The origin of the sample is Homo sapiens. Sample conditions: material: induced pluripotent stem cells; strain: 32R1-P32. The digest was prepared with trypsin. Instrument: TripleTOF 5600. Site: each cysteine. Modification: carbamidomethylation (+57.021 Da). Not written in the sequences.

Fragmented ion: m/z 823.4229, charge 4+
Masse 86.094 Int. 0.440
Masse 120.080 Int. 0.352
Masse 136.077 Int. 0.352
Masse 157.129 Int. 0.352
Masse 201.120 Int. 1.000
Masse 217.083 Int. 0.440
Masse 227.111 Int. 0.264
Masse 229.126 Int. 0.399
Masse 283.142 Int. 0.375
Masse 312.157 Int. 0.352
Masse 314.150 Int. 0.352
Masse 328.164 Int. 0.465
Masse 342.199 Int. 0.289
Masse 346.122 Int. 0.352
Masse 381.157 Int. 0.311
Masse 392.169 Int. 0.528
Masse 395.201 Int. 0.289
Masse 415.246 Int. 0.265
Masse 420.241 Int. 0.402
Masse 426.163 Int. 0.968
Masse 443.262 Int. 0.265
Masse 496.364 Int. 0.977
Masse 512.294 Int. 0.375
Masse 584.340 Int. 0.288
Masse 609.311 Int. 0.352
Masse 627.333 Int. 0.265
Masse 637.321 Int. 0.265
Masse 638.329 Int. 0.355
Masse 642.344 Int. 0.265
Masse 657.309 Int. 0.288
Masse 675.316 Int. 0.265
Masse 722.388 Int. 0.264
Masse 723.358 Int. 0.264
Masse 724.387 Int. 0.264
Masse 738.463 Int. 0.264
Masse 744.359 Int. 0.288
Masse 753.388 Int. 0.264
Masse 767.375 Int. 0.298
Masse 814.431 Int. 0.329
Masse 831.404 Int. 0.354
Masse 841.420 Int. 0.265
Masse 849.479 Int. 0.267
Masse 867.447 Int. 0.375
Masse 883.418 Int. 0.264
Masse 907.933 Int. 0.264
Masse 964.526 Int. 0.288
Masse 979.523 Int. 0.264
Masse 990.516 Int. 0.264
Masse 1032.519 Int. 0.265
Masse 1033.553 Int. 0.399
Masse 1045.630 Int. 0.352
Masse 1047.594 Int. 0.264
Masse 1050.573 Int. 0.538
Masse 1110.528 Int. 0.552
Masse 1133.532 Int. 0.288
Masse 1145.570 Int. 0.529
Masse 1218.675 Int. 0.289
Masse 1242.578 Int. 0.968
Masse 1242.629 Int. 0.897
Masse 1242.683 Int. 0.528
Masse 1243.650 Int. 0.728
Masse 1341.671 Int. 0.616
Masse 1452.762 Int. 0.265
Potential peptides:
- FYDLLAQQAILSLESEQVPLMSAHWCLK: 60%
Precursor neutral mass: 3289.662 Da
Fragment ions: [(86.09, "Imm-L/I"), (120.08, "Imm-F"), (136.08, "Imm-Y"), (283.14, "a2"), (328.16, "int AQQ"), (342.20, "int DLL"), (346.12, "int ESE"), (426.16, "b3"), (723.36, "b6"), (883.42, "y7-18"), (907.93, "y15^2"), (1032.52, "b9-18"), (1145.57, "y9"), (1242.63, "y10"), (1341.67, "y11")]